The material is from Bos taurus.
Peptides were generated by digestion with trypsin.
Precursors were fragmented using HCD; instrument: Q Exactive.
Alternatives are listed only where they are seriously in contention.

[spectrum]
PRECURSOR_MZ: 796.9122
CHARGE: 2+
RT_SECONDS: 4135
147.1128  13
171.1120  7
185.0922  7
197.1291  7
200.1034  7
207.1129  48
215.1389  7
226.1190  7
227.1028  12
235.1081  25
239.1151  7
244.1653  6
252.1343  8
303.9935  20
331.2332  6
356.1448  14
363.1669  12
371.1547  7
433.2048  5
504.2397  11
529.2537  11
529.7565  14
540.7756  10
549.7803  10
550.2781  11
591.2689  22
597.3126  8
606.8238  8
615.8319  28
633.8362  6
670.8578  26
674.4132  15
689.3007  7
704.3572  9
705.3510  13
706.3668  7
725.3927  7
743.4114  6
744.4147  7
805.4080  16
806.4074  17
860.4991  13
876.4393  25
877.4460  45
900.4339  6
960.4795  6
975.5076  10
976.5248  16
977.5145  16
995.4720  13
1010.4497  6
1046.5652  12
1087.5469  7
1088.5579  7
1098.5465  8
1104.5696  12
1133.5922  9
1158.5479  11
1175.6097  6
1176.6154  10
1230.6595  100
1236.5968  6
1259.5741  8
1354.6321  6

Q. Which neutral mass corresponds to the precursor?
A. 1591.810 Da, the result of (m/z minus 1.00728) times 2.

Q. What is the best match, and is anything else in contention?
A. {"SFQPSGESVTLELAK": "99%"}

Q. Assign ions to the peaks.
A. y12 at 1230.6595 | a2 at 207.1129 | y12++ at 615.8319 | y13-H2O++ at 670.8578 | b2 at 235.1081 | y6 at 674.4132 | y1 at 147.1128 | y8 at 860.4991 | y10 at 1046.5652 | b3 at 363.1669 | y11 at 1133.5922 | y12-H2O++ at 606.8238 | int PSGE at 371.1547 | y3 at 331.2332

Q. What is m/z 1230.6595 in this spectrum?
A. The ion y12 gives the peak at m/z 1230.6595; it corresponds to the last 12 residues (PSGESVTLELAK), charge 1+.

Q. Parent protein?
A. RAB6-interacting golgin (GORAB, A5PKK7), residues 307 to 321.

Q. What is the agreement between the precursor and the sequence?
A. We calculate m/z 796.9120, so the error is +0.3 ppm.

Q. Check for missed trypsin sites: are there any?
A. There are none.